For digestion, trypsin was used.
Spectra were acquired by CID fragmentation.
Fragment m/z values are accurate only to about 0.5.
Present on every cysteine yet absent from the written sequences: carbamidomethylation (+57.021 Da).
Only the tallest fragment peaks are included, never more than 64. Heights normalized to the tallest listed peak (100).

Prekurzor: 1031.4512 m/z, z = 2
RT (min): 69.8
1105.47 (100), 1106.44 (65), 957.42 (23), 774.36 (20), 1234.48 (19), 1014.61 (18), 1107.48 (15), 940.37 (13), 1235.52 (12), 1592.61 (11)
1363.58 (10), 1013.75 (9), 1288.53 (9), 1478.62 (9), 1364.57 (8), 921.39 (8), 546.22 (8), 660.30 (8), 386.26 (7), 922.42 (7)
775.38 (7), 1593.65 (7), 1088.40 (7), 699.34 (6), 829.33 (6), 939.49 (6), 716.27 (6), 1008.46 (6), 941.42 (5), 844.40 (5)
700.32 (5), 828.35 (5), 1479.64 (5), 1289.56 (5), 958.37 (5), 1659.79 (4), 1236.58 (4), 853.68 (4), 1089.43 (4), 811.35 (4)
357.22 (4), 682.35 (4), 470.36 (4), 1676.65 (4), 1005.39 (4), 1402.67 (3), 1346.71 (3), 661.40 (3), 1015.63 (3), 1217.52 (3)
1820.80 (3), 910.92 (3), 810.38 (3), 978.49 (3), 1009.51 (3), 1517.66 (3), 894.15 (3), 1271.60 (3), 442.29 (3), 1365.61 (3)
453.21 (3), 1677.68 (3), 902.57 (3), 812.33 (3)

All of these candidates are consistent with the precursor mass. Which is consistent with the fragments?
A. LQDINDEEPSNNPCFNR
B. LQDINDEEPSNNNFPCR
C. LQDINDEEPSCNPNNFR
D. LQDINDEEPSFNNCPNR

D; LQDINDEEPSFNNCPNR. Tally of matched b and y ions: 16 for A, 16 for B, 16 for C and 23 for D.

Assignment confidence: 0.99
Identified fragments: 1105.47 y9+, 1106.44 y9+ isotope, 957.42 b8+, 774.36 y6+, 1234.48 y10+, 940.37 b8-NH3+, 1235.52 y10+ isotope, 1592.61 y13+, 1363.58 y11+, 1288.53 b11+, 1478.62 y12+, 1364.57 y11+ isotope, 921.39 y7+, 546.22 y4+, 660.30 y5+, 386.26 y3+, 775.38 y6+ isotope, 1593.65 y13+ isotope, 1088.40 y9-NH3+, 699.34 b6+, 939.49 b8-H2O+, 1008.46 y8+, 941.42 b8-NH3+ isotope, 828.35 b7+, 1479.64 y12+ isotope, 1289.56 b11+ isotope, 958.37 b8+ isotope, 1659.79 b14-NH3+, 1089.43 y9-NH3+ isotope, 811.35 b7-NH3+, 357.22 b3+, 682.35 b6-NH3+, 470.36 b4+, 1676.65 b14+, 1402.67 b12+, 661.40 y5+ isotope, 1217.52 y10-NH3+, 1820.80 y15+, 910.92 y15++, 810.38 b7-H2O+, 1009.51 y8+ isotope, 1271.60 b11-NH3+, 442.29 a4+, 453.21 b4-NH3+, 1677.68 b14+ isotope, 812.33 b7-NH3+ isotope